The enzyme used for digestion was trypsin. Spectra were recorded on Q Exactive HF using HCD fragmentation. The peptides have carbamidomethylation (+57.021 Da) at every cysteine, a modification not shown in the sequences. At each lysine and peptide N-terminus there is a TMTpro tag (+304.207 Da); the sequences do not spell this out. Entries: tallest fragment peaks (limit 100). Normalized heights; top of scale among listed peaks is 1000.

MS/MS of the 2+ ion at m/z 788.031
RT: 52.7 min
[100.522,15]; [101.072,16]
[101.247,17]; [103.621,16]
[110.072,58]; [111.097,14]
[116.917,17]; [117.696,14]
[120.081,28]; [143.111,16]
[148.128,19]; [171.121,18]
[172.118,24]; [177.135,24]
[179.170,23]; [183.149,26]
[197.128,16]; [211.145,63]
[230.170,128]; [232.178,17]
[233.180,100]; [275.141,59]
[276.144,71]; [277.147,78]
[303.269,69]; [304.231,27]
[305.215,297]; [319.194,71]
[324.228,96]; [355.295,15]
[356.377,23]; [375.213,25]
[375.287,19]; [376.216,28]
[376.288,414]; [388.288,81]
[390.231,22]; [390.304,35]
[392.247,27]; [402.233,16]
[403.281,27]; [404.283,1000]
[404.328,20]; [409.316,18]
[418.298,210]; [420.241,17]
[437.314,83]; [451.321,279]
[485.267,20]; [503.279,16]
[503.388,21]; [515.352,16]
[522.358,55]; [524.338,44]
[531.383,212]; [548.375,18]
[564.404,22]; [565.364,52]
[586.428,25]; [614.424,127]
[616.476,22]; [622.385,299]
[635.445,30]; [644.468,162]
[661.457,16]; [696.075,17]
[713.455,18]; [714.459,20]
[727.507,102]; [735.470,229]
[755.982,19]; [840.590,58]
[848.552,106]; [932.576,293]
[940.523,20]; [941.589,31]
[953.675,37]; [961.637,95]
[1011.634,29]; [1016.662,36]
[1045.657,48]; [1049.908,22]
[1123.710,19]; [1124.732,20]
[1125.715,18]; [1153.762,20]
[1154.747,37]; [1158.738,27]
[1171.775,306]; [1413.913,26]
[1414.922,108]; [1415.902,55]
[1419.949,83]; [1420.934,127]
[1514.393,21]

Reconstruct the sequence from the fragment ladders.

Converting the precursor at m/z 788.031 (2+) to neutral mass gives 1574.047 Da.

The y series is read from the C-terminus and starts from water plus a proton (19.018):
y1 451.321: +432.303 = K(+304.21)
y2 565.364: +114.043 = N
y3 622.385: +57.021 = G
y4 735.470: +113.085 = L/I
y5 848.552: +113.082 = L/I
y6 961.637: +113.085 = L/I
y8 1171.775: +210.138 = perhaps L/I + P (order unknown)
Mass difference, last y ion to MH+: 403.28 = V with the terminal +304.21

b series (read from the N-terminus; start 1.007, a proton):
b1 404.283: +403.276 = V with the terminal +304.21
b3 614.424: +210.141 = perhaps L/I + P (order unknown)
b4 727.507: +113.083 = L/I
b5 840.590: +113.083 = L/I
b6 953.675: +113.085 = L/I
b8 1124.732: +171.057 = perhaps G + N (order unknown)
(MH+ - H2O) less the final b ion: 432.31 = K(+304.21)

Reading, N- to C-terminus: V{210.141}LLLGNK (unresolved stretches are given as masses). L is written for L/I.

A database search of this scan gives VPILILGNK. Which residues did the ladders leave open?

210.141 Da is PI, whose residues add up to 210.137.
The whole peptide comes to 1574.042 Da, against 1574.047 measured.

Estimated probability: 99%
Matched peaks:
mz,ion
183.149,internal PI-CO
211.145,internal PI
305.215,tag ion
324.228,internal PIL
376.288,a1
404.283,b1
437.314,internal PILI
451.321,y1
565.364,y2
586.428,a3
614.424,b3
622.385,y3
727.507,b4
735.470,y4
840.590,b5
848.552,y5
953.675,b6
961.637,y6
1124.732,b8
1154.747,y8-NH3
1171.775,y8